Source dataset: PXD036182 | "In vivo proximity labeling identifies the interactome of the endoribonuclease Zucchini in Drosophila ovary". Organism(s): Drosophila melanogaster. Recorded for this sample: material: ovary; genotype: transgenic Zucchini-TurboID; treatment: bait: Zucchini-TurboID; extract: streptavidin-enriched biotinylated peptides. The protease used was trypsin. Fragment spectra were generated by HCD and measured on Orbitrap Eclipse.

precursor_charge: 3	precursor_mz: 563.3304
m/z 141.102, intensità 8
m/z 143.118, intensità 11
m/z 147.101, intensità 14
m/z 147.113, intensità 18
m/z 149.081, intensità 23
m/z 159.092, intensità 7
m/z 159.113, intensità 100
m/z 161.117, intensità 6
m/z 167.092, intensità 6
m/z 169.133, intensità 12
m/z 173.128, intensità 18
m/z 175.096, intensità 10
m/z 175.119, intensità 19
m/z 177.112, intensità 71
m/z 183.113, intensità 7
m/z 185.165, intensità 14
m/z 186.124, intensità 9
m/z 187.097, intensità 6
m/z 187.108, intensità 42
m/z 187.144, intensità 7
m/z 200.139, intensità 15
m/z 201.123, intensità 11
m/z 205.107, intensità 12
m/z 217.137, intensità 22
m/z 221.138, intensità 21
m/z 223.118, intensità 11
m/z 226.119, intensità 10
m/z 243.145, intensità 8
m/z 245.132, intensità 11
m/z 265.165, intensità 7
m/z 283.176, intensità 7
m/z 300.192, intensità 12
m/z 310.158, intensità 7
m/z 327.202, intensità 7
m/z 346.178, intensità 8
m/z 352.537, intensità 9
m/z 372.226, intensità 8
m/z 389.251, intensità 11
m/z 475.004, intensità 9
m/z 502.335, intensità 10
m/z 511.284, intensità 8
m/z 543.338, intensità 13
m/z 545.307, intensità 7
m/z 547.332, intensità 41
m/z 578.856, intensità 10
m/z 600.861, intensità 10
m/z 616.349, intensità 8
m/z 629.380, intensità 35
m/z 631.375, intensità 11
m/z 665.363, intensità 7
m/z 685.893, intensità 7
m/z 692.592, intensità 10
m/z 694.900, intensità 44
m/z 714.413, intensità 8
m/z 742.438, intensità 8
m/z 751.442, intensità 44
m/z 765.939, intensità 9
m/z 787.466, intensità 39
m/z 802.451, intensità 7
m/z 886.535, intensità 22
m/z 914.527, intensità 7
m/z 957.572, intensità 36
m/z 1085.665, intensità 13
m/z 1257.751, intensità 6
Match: SVIMTAKAVGVELNKK
Estimated probability: 0.99
Mods: none
Elemental formula: C74H134N20O22S
Calculated mass: 1686.9702 Da
Mass error: -0.5 ppm
Explained intensity: 55%
Cleavages seen: 12 of 15
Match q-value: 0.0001
From protein: Glutathione S-transferase D1 (GstD1, P20432)
Position in protein: 15-30
Taxon: Drosophila melanogaster
Peaks accounted for: 147.113 = y1, 159.113 = a2, 187.108 = b2, 200.139 = int AK, 217.137 = int IM-28, 243.145 = int NK, 245.132 = int IM, 300.192 = b3, 327.202 = int AVGV, 346.178 = int IMT, 372.226 = y3-17, 389.251 = y3, 502.335 = y4, 543.338 = y10^2, 578.856 = y11^2, 629.380 = y12^2, 631.375 = y5, 685.893 = y13-18^2, 694.900 = y13^2, 742.438 = y14-18^2, 751.442 = y14^2, 787.466 = y7, 802.451 = b8, 886.535 = y8, 957.572 = y9, 1085.665 = y10, 1257.751 = y12